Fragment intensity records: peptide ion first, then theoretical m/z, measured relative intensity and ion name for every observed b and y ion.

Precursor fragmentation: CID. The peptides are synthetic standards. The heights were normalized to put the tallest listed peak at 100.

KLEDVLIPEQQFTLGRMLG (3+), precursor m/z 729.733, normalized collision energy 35
mz:1037.5878 int:1 "b9"; mz:1022.5452 int:1 "y9"; mz:1000.0377 int:100 "b17^2"; mz:934.5175 int:39 "b16^2"; mz:894.4866 int:4 "y8";
mz:856.4669 int:5 "b15^2"; mz:827.9562 int:14 "b14^2"; mz:811.4924 int:40 "b7"; mz:801.9373 int:2 "y14^2"; mz:771.4141 int:7 "b13^2";
mz:747.4182 int:6 "y7"; mz:745.3952 int:5 "y13^2"; mz:720.8903 int:5 "b12^2"; mz:698.4083 int:10 "b6"; mz:688.8532 int:57 "y12^2";
mz:647.3561 int:7 "b11^2"; mz:646.3705 int:4 "y6"; mz:585.3243 int:3 "b5"; mz:583.3268 int:2 "b10^2"; mz:533.2864 int:13 "y5";
mz:476.2650 int:3 "y4"; mz:406.2498 int:1 "b7^2"; mz:320.1638 int:2 "y3"

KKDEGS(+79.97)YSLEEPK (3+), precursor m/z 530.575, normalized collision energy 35
mz:975.3819 int:2 "b8"; mz:865.4302 int:6 "y7"; mz:731.3109 int:8 "y12^2"; mz:725.2866 int:1 "b6"; mz:722.3056 int:4 "b12^2";
mz:702.3668 int:31 "y6"; mz:673.7792 int:32 "b11^2"; mz:667.2634 int:2 "y11^2"; mz:615.3348 int:36 "y5"; mz:609.7499 int:9 "y10^2";
mz:558.2882 int:8 "b5"; mz:545.2286 int:13 "y9^2"; mz:544.7366 int:3 "b9^2"; mz:516.7179 int:5 "y8^2"; mz:502.2508 int:100 "y4";
mz:501.2667 int:7 "b4"; mz:488.1946 int:8 "b8^2"; mz:433.2187 int:11 "y7^2"; mz:373.2082 int:22 "y3"; mz:372.2242 int:5 "b3";
mz:363.1469 int:2 "b6^2"; mz:351.6871 int:6 "y6^2"; mz:308.1711 int:8 "y5^2"; mz:257.1972 int:3 "b2"; mz:251.6290 int:1 "y4^2";
mz:251.1370 int:3 "b4^2"; mz:244.1656 int:39 "y2"; mz:187.1077 int:4 "y3^2"

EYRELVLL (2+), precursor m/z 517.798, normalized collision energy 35
mz:903.4935 int:37 "b7"; mz:790.4094 int:84 "b6"; mz:742.4822 int:3 "y6"; mz:691.3409 int:11 "b5"; mz:586.3810 int:1 "y5";
mz:452.2504 int:100 "b7^2"; mz:449.2143 int:5 "b3"; mz:395.7083 int:6 "b6^2"; mz:344.2544 int:4 "y3"; mz:245.1860 int:59 "y2"